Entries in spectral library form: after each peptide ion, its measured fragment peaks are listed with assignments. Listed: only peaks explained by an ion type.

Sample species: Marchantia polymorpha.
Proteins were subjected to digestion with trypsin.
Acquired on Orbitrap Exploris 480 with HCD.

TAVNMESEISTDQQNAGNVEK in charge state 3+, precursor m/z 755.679
731.367 | 999 = y7; 173.092 | 956 = b2; 546.287 | 655 = y5; 145.097 | 626 = a2; 617.324 | 554 = y6; 859.426 | 405 = y8
276.155 | 389 = y2; 1290.589 | 386 = y12; 970.458 | 369 = y9-NH3; 258.144 | 360 = y2-H2O; 842.402 | 340 = y8-NH3; 147.112 | 315 = y1
862.359 | 284 = b8; 1102.512 | 283 = y10; 214.118 | 260 = internal VN; 987.484 | 247 = y9; 129.102 | 239 = y1-H2O; 844.347 | 237 = b8-H2O
217.081 | 224 = internal ES; 1203.560 | 209 = y11; 189.086 | 202 = internal ST; 375.224 | 202 = y3; 246.090 | 196 = internal NM; 244.092 | 192 = internal DQ
375.133 | 187 = internal NME; 130.086 | 186 = y1-NH3; 171.076 | 179 = internal ST-H2O; 386.202 | 170 = b4; 272.160 | 161 = b3; 714.337 | 159 = y7-NH3
489.267 | 155 = y4; 1273.561 | 148 = y12-NH3; 517.242 | 145 = b5
Confidence in the match: near certain

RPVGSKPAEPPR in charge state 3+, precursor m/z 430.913
369.224 | 999 = y3; 666.355 | 723 = y6; 625.377 | 709 = b6; 569.303 | 680 = y5; 333.681 | 566 = y6²⁺; 498.264 | 297 = y4
169.097 | 294 = internal PA; 497.282 | 283 = b5; 141.102 | 228 = internal PA-CO; 175.119 | 225 = y1; 469.287 | 215 = a5; 608.350 | 206 = b6-NH3
352.197 | 142 = y3-NH3; 157.108 | 119 = y1-H2O; 410.249 | 118 = b4; 298.139 | 110 = internal PAE; 479.271 | 102 = b5-H2O; 255.145 | 77 = y2-NH3
272.172 | 76 = y2; 425.241 | 74 = prec-NH3³⁺; 480.258 | 73 = b5-NH3; 607.369 | 70 = b6-H2O; 361.720 | 69 = b7²⁺; 353.230 | 62 = b3
351.213 | 61 = y3-H2O
Confidence in the match: near certain